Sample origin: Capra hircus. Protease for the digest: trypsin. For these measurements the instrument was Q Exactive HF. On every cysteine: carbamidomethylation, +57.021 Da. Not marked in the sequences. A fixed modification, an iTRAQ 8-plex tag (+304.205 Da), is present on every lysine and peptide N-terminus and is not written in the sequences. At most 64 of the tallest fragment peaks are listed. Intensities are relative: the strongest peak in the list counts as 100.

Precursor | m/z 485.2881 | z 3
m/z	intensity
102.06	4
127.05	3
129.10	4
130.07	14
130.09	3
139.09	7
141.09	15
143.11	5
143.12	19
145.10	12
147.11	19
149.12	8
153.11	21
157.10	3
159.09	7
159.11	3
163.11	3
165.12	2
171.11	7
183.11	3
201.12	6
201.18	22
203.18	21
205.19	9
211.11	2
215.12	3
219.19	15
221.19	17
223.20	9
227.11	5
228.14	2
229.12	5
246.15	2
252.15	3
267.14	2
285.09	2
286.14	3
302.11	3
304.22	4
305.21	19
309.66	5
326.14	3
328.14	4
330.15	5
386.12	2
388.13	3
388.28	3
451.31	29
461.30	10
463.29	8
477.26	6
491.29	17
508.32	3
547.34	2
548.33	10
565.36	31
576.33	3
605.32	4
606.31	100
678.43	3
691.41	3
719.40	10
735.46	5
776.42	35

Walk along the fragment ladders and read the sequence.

The precursor has m/z 485.2881 and charge 3+, which gives a neutral mass of 1452.842 Da.

y ladder (C-terminus first), start = water + proton (19.018):
y1 451.31: +432.29 = K(+304.21)
y2 565.36: +114.05 = N
y4 735.46: +170.10 = a gap consistent with A + V, or G + L/I
Delta (MH+ - last y): 718.39 = residues left unassigned

b ladder (N-terminus first), start = proton (1.007):
b1 491.29: +490.28 = W with the terminal +304.21
b2 606.31: +115.02 = D
b3 719.40: +113.09 = L/I
b4 776.42: +57.02 = G
Delta (MH+ - H2O - last b): 659.42 = residues left unassigned

Between the cleavages of b 776.42 and y 565.36, by the precursor mass: 113.08 = L/I

matched_peptide = WDLGLNK; calculated_mass = 1452.855 Da. The masses do not tell L from I, so that choice is not read from the ladders.

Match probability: 99%
Labelled peaks:
internal LG-CO 143.12
imm(W) 159.09
internal LG 171.11
internal DL-CO 201.12
internal DL 229.12
internal DLG 286.14
cleaved tag 305.21
y1+ 451.31
a1+ 463.29
b1+ 491.29
y2-NH3+ 548.33
y2+ 565.36
b2+ 606.31
a3+ 691.41
b3+ 719.40
y4+ 735.46
b4+ 776.42